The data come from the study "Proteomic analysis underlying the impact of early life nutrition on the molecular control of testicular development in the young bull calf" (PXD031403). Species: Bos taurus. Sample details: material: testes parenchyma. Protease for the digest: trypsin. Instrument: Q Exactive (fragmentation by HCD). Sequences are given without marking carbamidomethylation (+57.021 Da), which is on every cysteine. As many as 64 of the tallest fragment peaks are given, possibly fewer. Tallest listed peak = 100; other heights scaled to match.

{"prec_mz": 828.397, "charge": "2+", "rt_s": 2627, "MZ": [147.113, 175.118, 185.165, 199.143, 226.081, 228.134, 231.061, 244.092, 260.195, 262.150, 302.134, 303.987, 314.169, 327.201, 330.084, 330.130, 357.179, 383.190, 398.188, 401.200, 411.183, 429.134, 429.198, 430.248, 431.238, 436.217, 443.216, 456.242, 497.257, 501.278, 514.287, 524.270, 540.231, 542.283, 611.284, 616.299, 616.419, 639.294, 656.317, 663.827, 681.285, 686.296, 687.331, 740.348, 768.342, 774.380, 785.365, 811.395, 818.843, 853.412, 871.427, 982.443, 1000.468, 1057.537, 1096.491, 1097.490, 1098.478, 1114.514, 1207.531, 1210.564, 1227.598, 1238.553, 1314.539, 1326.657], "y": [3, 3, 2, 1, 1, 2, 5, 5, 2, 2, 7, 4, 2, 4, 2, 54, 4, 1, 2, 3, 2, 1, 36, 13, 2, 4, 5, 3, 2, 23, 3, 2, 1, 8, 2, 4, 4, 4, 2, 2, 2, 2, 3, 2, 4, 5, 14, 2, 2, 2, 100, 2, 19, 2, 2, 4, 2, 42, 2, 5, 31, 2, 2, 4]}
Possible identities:
- DDVVLNEPSADAPASR - 99%
Matched intensity: 90%; Cleavages seen: 13 of 15; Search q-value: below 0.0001; Protein's organism: Bos taurus; Observed mass: 1654.779 Da; Order taken from the database: P13-A14
Interpreted peaks:
- y1, 175.118
- int. VV, 199.143
- int. NE-H2O, 226.081
- int. LN, 228.134
- b2, 231.061
- int. NE, 244.092
- y2, 262.150
- a3, 302.134
- int. DVV, 314.169
- int. VLN, 327.201
- b3, 330.130
- int. LNE, 357.179
- a4, 401.200
- b4-H2O, 411.183
- b4, 429.198
- y4, 430.248
- y9++, 436.217
- int. VLNE, 456.242
- y5, 501.278
- a5, 514.287
- b5-H2O, 524.270
- b5, 542.283
- y6, 616.299
- b6-NH3, 639.294
- b6, 656.317
- y13++, 663.827
- y7, 687.331
- b7-NH3, 768.342
- y8, 774.380
- b7, 785.365
- y9-H2O, 853.412
- y9, 871.427
- y10-H2O, 982.443
- y10, 1000.468
- y11-H2O, 1096.491
- y11-NH3, 1097.490
- y11, 1114.514
- y12-NH3, 1210.564
- y12, 1227.598
- y13, 1326.657